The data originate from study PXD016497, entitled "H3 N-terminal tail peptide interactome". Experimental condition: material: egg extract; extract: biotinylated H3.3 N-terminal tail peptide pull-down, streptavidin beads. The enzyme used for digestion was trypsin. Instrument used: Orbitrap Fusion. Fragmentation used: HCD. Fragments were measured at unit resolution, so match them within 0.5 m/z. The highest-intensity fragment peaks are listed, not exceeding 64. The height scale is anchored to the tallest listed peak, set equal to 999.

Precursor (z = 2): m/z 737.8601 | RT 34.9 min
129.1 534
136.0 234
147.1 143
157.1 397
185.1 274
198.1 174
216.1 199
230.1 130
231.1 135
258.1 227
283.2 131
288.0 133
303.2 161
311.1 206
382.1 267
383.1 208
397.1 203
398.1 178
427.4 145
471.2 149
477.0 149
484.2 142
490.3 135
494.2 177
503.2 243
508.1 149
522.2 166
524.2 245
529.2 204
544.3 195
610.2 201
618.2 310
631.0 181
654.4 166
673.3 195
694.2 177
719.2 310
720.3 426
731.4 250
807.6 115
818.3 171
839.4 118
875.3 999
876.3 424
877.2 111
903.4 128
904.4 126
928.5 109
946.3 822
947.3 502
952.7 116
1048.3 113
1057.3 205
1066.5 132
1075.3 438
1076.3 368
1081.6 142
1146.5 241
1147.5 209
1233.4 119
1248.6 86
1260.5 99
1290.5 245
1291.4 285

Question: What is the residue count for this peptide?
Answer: 16 amino acid residues.

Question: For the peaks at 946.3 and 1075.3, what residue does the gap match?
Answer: The observed gap, 129.0, agrees with the residue mass of glutamate (E), 129.0.

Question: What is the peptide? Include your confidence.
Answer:
- ALGSAEAGSLDEAAGR, 99%

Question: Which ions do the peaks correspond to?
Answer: 875.3 y9; 946.3 y10; 947.3 y10 13C; 1075.3 y11; 876.3 y9 13C; 157.1 a2; 1076.3 y11 13C; 618.2 y6; 185.1 b2; 382.1 b5-H2O; 731.4 y7; 1290.5 y14; 503.2 y5; 1146.5 y12; 1147.5 y12 13C; 311.1 b4-H2O; 1057.3 y11-H2O; 529.2 b6; 818.3 y8; 303.2 y3; 1233.4 y13; 839.4 b10-H2O

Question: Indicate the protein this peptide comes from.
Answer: Tubulin-specific chaperone C (tbcc.L, A0A1L8G690), residues 69 to 84.

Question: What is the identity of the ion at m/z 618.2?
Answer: mz=618.2; ion=y6; description=the last 6 residues (DEAAGR), charge 1+

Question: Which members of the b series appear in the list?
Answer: b2 and b6.